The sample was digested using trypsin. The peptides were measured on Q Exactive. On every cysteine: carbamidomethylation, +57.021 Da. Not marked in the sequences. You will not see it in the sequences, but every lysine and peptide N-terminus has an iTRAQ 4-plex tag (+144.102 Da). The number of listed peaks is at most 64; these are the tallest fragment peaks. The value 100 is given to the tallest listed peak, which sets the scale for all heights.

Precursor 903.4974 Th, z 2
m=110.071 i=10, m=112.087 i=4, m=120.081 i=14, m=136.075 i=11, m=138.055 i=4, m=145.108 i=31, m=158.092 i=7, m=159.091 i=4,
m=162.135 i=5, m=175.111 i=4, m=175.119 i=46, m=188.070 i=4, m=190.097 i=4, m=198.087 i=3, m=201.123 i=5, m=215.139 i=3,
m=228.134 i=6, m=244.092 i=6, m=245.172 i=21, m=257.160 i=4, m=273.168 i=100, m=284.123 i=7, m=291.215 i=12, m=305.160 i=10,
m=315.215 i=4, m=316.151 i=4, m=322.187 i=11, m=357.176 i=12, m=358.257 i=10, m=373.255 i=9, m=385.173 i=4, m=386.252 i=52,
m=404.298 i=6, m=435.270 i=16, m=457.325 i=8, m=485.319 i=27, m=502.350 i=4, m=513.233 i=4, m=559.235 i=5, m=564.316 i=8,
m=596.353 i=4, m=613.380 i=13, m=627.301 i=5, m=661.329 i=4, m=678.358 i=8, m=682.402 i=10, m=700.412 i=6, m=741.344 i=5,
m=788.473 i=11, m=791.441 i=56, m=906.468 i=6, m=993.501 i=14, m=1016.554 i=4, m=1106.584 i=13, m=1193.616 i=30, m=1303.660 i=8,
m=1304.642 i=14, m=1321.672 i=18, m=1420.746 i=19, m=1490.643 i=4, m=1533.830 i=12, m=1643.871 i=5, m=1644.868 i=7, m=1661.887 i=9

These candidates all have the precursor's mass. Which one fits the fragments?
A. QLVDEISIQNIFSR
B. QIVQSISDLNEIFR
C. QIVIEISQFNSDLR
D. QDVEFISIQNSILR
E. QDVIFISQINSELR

Best fit: B

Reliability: 99%
Assignments: [(112.087, "imm R-NH3"), (120.081, "imm F"), (145.108, "tag ion"), (158.092, "y1-NH3"), (175.119, "y1"), (201.123, "int(SI)"), (228.134, "int(VQ)"), (244.092, "int(NE)"), (245.172, "a1"), (273.168, "b1"), (305.160, "y2-NH3"), (316.151, "int(ISD)"), (322.187, "y2"), (357.176, "int(LNE)"), (358.257, "a2"), (386.252, "b2"), (435.270, "y3"), (457.325, "a3"), (485.319, "b3"), (564.316, "y4"), (596.353, "b4-NH3"), (613.380, "b4"), (678.358, "y5"), (682.402, "b5-H2O"), (700.412, "b5"), (791.441, "y6"), (906.468, "y7"), (993.501, "y8"), (1106.584, "y9"), (1193.616, "y10"), (1303.660, "y11-H2O"), (1304.642, "y11-NH3"), (1321.672, "y11"), (1420.746, "y12"), (1533.830, "y13")]